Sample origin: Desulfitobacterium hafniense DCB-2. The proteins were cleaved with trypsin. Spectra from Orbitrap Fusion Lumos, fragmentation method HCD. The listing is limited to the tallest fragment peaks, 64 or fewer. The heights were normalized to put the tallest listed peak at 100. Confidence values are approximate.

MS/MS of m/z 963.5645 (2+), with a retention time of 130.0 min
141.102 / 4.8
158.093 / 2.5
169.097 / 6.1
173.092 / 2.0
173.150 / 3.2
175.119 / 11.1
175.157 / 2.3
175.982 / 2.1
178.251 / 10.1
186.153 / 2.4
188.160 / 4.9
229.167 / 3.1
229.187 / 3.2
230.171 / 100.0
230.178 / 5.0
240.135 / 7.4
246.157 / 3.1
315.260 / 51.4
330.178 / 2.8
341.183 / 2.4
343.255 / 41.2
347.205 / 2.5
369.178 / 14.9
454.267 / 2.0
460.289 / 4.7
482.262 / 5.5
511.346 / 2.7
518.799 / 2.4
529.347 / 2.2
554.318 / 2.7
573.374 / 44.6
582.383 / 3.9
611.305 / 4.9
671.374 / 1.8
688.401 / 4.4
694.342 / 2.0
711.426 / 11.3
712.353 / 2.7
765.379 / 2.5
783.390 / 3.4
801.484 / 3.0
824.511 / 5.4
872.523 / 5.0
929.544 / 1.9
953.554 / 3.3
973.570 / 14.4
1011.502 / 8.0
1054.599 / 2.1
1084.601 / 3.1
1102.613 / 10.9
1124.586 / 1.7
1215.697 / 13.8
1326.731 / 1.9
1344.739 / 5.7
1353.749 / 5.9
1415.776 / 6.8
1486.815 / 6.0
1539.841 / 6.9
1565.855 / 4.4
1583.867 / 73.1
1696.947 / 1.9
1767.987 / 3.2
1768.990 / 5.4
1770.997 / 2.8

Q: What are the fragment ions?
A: 175.119 is y1 +R, 246.157 is y2 +A, 347.205 is y3 +T, 460.289 is y4 +L, 573.374 is y5 +I, 688.401 is y6 +D, 801.484 is y7 +L, 872.523 is y8 +A, 973.570 is y9 +T, 1102.613 is y10 +E, 1215.697 is y11 +I, 1344.739 is y12 +E, 1415.776 is y13 +A, 1486.815 is y14 +A, 1583.867 is y15 +P, 343.255 is b1 +(+229.16)-I, 511.346 is b3 +PA, 582.383 is b4 +A, 711.426 is b5 +E, 824.511 is b6 +I, 953.554 is b7 +E, 1054.599 is b8 +T, 1353.749 is b11 +ALD, 158.093 is y1-17, 330.178 is y3-17, 671.374 is y6-17, 1084.601 is y10-18, 1326.731 is y12-18, 1565.855 is y15-18, 315.260 is a1, 141.102 is PA-28 internal, 169.097 is PA internal, 173.092 is TA internal, 240.135 is PAA internal, 369.178 is PAAE internal, 482.262 is PAAEI internal, 611.305 is PAAEIE internal, 230.171 is cleaved tag

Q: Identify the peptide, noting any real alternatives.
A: (+229.16)-IPAAEIETALDILTAR
Estimated confidence: firm, 99%
Other possibilities: -

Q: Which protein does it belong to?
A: Putative Se/S carrier protein-like domain-containing protein (Dhaf_3909, B8FSD6), residues 46 to 61.

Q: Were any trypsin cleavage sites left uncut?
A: Zero missed sites.

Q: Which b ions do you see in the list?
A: b1, b3, b4, b5, b6, b7, b8 and b11.